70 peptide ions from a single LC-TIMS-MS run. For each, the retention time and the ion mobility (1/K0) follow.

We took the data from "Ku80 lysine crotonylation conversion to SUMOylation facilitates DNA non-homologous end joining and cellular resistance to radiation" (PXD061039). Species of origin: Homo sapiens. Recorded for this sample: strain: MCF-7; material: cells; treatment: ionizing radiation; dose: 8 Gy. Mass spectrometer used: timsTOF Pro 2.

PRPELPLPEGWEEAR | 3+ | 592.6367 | 45.7 min | 0.821
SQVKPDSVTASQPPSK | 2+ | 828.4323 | 6.6 min | 1.072
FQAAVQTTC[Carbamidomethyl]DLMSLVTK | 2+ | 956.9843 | 69.9 min | 1.161
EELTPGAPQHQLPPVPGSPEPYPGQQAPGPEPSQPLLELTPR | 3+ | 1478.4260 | 65.8 min | 1.179
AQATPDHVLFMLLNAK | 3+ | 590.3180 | 71.6 min | 0.861
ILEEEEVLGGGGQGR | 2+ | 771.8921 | 31.7 min | 1.035
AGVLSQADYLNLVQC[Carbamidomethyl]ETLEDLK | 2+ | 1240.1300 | 78.0 min | 1.314
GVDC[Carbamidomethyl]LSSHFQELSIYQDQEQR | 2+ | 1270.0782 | 48.6 min | 1.305
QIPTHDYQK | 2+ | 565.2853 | 2.9 min | 0.907
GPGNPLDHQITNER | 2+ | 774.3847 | 12.9 min | 1.016
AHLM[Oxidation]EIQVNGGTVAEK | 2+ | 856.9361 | 17.2 min | 1.100
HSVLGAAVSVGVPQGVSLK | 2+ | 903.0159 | 46.8 min | 1.158
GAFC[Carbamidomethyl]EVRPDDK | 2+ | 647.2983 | 8.3 min | 0.958
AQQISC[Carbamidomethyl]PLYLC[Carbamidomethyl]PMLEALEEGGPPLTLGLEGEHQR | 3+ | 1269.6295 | 85.3 min | 1.186
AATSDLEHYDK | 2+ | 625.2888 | 7.3 min | 0.962
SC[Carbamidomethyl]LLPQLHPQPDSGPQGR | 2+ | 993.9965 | 29.9 min | 1.183
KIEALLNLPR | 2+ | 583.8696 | 35.9 min | 0.951
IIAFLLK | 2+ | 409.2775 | 53.5 min | 0.786
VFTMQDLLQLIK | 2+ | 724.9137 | 86.8 min | 1.046
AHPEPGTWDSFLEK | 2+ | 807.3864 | 37.9 min | 1.060
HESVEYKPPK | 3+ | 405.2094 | 1.9 min | 0.765
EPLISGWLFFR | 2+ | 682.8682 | 82.2 min | 0.988
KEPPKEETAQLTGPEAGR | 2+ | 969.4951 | 6.8 min | 1.120
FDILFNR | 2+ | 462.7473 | 46.9 min | 0.808
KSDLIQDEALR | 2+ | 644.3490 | 16.2 min | 0.965
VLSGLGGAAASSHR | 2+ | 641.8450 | 8.7 min | 1.026
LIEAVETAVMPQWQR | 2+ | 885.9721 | 59.1 min | 1.143
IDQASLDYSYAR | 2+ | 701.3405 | 26.0 min | 1.008
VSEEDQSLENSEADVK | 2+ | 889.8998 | 15.7 min | 1.057
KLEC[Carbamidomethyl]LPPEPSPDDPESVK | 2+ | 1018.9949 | 27.2 min | 1.159
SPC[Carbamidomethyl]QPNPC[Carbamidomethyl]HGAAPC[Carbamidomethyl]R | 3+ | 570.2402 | 5.6 min | 0.793
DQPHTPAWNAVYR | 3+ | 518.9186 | 25.9 min | 0.797
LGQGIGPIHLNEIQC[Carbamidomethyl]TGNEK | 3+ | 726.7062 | 40.0 min | 0.889
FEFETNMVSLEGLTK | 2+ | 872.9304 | 70.2 min | 1.104
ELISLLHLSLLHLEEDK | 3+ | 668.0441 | 77.0 min | 0.947
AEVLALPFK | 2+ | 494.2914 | 51.1 min | 0.835
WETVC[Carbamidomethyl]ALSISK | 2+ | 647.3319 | 40.2 min | 0.956
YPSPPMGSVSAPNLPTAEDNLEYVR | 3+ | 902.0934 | 61.5 min | 0.986
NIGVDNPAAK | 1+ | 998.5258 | 9.3 min | 1.078
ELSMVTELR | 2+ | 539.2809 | 34.8 min | 0.887
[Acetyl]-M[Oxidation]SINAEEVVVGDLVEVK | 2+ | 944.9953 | 51.3 min | 1.171
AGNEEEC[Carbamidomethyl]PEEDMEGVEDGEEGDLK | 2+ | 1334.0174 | 36.3 min | 1.274
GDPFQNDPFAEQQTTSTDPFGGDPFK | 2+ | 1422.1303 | 72.8 min | 1.350
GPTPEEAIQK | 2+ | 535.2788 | 8.8 min | 0.847
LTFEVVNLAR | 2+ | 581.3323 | 53.2 min | 0.912
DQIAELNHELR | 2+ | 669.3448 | 23.9 min | 1.020
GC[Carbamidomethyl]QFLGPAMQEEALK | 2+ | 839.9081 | 43.2 min | 1.083
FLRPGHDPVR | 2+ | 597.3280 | 6.6 min | 0.935
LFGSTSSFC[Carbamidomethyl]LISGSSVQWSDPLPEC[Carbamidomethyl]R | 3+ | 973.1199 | 88.3 min | 1.176
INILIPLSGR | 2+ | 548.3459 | 57.3 min | 0.864
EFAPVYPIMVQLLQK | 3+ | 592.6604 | 82.9 min | 0.910
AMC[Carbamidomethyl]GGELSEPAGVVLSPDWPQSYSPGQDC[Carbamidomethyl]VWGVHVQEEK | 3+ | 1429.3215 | 73.1 min | 1.175
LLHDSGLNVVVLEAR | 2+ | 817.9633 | 44.7 min | 1.101
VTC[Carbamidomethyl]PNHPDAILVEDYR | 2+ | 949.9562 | 30.1 min | 1.148
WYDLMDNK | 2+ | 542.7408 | 35.6 min | 0.875
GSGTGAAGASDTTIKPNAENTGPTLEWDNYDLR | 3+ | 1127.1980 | 48.6 min | 1.062
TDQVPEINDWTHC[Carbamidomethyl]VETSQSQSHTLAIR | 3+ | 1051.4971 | 48.2 min | 1.196
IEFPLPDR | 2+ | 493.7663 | 41.7 min | 0.816
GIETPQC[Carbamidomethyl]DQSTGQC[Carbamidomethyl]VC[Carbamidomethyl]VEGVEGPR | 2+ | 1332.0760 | 32.0 min | 1.299
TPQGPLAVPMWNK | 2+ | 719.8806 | 48.7 min | 1.000
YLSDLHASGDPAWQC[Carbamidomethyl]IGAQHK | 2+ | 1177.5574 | 33.8 min | 1.271
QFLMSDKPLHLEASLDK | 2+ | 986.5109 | 43.2 min | 1.200
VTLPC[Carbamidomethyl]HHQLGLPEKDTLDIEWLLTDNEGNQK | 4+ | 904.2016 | 65.0 min | 0.966
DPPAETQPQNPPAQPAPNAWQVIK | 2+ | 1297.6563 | 47.1 min | 1.306
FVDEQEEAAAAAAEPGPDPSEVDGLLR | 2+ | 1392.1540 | 60.6 min | 1.347
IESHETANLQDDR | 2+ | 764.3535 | 6.4 min | 1.026
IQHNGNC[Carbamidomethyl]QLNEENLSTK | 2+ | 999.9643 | 8.2 min | 1.147
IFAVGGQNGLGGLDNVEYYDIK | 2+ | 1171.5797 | 73.1 min | 1.317
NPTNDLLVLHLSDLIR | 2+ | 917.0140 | 76.7 min | 1.188
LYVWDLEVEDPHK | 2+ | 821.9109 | 51.9 min | 1.067